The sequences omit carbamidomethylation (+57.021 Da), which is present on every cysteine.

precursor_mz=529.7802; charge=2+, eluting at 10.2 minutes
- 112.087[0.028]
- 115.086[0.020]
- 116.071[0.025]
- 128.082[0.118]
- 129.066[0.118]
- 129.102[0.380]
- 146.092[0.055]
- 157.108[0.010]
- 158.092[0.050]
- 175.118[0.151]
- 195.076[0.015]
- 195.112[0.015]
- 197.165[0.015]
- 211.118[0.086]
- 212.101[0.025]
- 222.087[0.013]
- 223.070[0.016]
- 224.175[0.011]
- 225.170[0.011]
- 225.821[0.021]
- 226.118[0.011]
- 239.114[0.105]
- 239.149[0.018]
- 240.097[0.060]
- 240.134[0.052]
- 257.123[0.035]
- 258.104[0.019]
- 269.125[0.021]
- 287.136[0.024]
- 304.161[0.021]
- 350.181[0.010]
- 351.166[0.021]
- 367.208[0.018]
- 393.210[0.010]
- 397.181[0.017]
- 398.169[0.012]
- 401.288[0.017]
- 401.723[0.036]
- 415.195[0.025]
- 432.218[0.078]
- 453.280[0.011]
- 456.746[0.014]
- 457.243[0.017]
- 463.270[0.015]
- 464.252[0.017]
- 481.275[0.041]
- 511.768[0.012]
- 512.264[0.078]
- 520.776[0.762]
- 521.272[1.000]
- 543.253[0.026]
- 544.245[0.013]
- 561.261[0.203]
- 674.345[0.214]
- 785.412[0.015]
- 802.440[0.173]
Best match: QQKIEQER [0.99]
Modified residues: none; Backbone bonds with an ion: 6 of 7; Precursor neutral mass: 1057.546 Da; Order not fixed by the main ion series: none
Ion assignments:
- 112.087: immonium R-NH3
- 157.108: y1-H2O
- 158.092: y1-NH3
- 175.118: y1
- 239.114: b2-H2O
- 240.097: b2-NH3
- 257.123: b2
- 287.136: y2-NH3
- 304.161: y2
- 367.208: b3-H2O
- 393.210: y6-NH3^2+
- 401.723: y6^2+
- 415.195: y3-NH3
- 432.218: y3
- 456.746: y7-H2O^2+
- 457.243: y7-NH3^2+
- 481.275: b4-NH3
- 520.776: precursor-H2O^2+
- 521.272: precursor-NH3^2+
- 543.253: y4-H2O
- 561.261: y4
- 674.345: y5
- 785.412: y6-NH3
- 802.440: y6

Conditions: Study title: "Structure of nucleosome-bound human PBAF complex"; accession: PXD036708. The sample originates from Homo sapiens. Experimental condition: strain: Expi293F; material: purified recombinant PBAF complex bound to acetylated nucleosome; treatment: DSS cross-linking with ADP-BeF3. The digestion used trypsin. Tandem mass spectra were obtained on Q Exactive by means of HCD fragmentation.